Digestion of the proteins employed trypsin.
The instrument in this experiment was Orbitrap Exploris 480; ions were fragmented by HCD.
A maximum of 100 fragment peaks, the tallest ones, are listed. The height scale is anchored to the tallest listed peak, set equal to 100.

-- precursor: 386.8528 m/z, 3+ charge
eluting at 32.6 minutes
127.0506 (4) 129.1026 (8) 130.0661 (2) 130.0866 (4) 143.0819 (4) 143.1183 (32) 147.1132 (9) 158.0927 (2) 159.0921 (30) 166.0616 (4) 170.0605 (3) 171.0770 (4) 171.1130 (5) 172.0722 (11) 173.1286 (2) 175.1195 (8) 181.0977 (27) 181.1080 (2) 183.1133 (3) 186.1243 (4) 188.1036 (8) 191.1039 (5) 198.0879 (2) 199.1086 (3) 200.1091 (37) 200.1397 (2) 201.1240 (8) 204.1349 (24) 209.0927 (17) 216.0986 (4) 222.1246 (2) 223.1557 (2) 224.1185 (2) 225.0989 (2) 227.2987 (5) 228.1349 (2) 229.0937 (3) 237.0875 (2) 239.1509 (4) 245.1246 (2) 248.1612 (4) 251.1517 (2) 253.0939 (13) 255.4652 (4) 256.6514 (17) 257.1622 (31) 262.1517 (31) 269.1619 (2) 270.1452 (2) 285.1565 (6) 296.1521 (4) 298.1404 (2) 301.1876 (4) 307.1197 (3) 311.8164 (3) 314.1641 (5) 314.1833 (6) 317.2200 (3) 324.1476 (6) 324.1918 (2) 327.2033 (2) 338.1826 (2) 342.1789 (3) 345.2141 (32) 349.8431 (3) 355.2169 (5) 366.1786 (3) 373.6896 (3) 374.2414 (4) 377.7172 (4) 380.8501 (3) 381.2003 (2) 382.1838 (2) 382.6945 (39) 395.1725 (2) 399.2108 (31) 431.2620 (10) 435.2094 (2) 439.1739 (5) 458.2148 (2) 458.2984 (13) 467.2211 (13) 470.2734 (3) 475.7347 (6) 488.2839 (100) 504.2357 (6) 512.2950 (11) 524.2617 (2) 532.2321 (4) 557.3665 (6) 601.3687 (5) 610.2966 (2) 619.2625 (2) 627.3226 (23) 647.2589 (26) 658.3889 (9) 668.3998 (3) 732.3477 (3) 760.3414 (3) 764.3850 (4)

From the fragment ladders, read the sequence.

Precursor at m/z 386.8528 and 3+, hence neutral mass 1157.537 Da.

Here is the y series, read from the C-terminus and starting from water plus a proton (19.018):
y1 175.1195: +156.1017 = R
y2 262.1517: +87.0322 = S
y3 399.2108: +137.0591 = H
y4 512.2950: +113.0842 = L/I
y5 627.3226: +115.0276 = D
y6 764.3850: +137.0624 = H
From the final y ion to the whole peptide (MH+): 394.16 = an unassigned stretch

b-ion series, N-terminus onward, starting at 1.007 (a proton):
b2 209.0927: +208.0854 = tentatively A + H, order unknown
b3 395.1725: +186.0798 = W
b4 532.2321: +137.0596 = H
b5 647.2589: +115.0268 = D
b6 760.3414: +113.0825 = L/I
Step from the final b ion to the whole peptide (MH+ - H2O): 380.19 = an unassigned stretch

These steps get as far as [208.0854]WHDLHSR, leaving the gaps open. Any L could be I.

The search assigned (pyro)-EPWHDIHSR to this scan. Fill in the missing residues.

Gap 208.0854 -> (pyro)-EP (208.085)
The whole peptide comes to 1157.537 Da, against 1157.537 measured.

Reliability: 0.90
Marked peaks:
m/z 158.0927: y(1)-NH3
m/z 159.0921: W immonium
m/z 175.1195: y(1)
m/z 181.0977: a(2)
m/z 191.1039: y(3)-H2O++
m/z 200.1091: y(3)++
m/z 209.0927: b(2)
m/z 223.1557: int(IH-CO)
m/z 225.0989: int(HS)
m/z 245.1246: y(2)-NH3
m/z 251.1517: int(IH)
m/z 253.0939: int(HD)
m/z 255.4652: y(6)+++
m/z 256.6514: y(4)++
m/z 262.1517: y(2)
m/z 296.1521: int(WH-CO)
m/z 314.1641: y(5)++
m/z 324.1476: int(WH)
m/z 338.1826: int(IHS)
m/z 349.8431: y(8)+++
m/z 366.1786: int(HDI)
m/z 373.6896: y(6)-H2O++
m/z 380.8501: precursor-H2O+++
m/z 381.2003: y(3)-H2O
m/z 382.1838: y(3)-NH3
m/z 382.6945: y(6)++
m/z 395.1725: b(3)
m/z 399.2108: y(3)
m/z 439.1739: int(WHD)
m/z 467.2211: y(7)-NH3++
m/z 475.7347: y(7)++
m/z 504.2357: a(4)
m/z 512.2950: y(4)
m/z 524.2617: y(8)++
m/z 532.2321: b(4)
m/z 610.2966: y(5)-NH3
m/z 619.2625: a(5)
m/z 627.3226: y(5)
m/z 647.2589: b(5)
m/z 732.3477: a(6)
m/z 760.3414: b(6)
m/z 764.3850: y(6)